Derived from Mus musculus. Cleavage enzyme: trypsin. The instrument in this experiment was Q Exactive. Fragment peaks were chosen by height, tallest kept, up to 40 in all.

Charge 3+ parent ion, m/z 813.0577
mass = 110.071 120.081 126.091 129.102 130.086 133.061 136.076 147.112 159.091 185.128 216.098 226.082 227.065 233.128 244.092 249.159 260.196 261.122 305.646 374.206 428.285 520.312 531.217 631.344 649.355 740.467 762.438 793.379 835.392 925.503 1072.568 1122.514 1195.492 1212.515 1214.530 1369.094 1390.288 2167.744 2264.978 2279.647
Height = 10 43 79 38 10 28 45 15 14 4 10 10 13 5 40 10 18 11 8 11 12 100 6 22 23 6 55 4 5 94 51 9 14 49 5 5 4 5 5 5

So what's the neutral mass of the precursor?
In daltons, 2436.151, from (m/z − 1.00728) × 3.

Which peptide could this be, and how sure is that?
DQWTKYEEDK[Acetyl]FYLEPYLK, 0.98

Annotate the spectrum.
520.31,y4
925.50,y7
126.09,imm. K(ac)-NH3
762.44,y6
1072.57,y8
136.08,imm. Y
120.08,imm. F
244.09,b2
129.10,y1-H2O
649.36,y5
631.34,y5-H2O
260.20,y2
147.11,y1
159.09,imm. W
1195.49,b9
227.07,b2-NH3
261.12,int PY
374.21,int PYL
216.10,a2
226.08,b2-H2O
130.09,y1-NH3
531.22,b4
233.13,int PY-CO